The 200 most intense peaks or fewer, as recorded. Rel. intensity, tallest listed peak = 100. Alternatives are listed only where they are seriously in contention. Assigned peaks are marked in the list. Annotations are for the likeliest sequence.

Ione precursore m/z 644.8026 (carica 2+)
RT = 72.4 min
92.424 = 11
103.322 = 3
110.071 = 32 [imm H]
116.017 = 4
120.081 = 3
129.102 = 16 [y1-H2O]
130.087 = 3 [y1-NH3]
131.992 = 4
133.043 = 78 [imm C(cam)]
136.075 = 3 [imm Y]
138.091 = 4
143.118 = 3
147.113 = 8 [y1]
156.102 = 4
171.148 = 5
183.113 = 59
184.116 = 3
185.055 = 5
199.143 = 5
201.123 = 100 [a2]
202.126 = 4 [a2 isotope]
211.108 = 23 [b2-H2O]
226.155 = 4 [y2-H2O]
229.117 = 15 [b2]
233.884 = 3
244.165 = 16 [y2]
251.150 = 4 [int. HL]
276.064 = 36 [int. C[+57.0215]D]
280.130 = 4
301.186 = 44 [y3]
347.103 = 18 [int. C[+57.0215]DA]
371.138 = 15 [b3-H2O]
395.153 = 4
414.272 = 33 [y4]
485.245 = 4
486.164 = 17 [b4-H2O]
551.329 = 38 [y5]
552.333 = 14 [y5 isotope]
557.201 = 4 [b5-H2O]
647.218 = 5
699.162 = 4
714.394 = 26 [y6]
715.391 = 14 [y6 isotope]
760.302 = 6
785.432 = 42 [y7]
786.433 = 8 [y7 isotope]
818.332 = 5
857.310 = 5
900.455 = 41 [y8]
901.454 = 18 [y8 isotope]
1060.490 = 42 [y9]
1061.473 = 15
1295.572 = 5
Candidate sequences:
1. EVC[+57.0215]DAYHLGPK, probability 0.99
Formula: C56H85N15O18S
Theoretical neutral mass: 1287.5918 Da
Share of listed intensity explained: 80%
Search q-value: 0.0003
Protein match: Transcriptional regulatory protein FlgR (flgR, O25408)
Residues: 324-334
Precursor neutral mass: 1287.591 Da
Residues the ladder does not order: E1-V2

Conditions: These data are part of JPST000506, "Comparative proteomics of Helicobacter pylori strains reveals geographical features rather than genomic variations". Experimental condition: organism: Helicobacter pylori. Enzyme used for proteolysis: trypsin.